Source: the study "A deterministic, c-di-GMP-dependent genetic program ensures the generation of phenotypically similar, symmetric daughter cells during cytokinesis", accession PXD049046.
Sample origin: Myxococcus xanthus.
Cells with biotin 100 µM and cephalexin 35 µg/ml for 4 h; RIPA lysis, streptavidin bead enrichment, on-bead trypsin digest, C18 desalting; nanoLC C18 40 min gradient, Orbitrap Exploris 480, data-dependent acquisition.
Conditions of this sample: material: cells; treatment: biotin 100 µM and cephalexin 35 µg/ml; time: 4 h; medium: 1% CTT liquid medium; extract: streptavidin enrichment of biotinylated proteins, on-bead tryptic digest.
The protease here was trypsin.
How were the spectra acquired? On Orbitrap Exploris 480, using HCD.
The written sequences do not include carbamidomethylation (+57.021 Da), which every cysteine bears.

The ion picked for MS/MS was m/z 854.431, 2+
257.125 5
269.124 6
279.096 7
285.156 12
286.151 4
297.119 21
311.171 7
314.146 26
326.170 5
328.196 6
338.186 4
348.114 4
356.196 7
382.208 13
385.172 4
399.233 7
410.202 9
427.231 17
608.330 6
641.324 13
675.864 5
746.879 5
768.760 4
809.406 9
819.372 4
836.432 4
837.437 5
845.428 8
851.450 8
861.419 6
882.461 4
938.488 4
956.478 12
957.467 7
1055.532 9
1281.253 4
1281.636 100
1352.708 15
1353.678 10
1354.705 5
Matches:
* IGNAAPEVFGEESFLK	0.90
Mods: none
Elemental formula: C78H118N18O25
Theoretical neutral mass: 1706.8516 Da
Intensity explained: 61%
Bonds covered: 6 of 15
Precursor neutral mass: 1706.847 Da
Explained peaks: y(11) (1281.64) | internal GNAA (314.15) | b(5) (427.23) | y(11)++ (641.32) | b(3) (285.16) | b(10) (956.48) | y(7) (809.41) | y(9) (1055.53) | b(5)-NH3 (410.20) | precursor-H2O++ (845.43) | b(4) (356.20) | a(5) (399.23) | a(4) (328.20) | internal NAA (257.13) | internal PEV (326.17) | b(4)-H2O (338.19)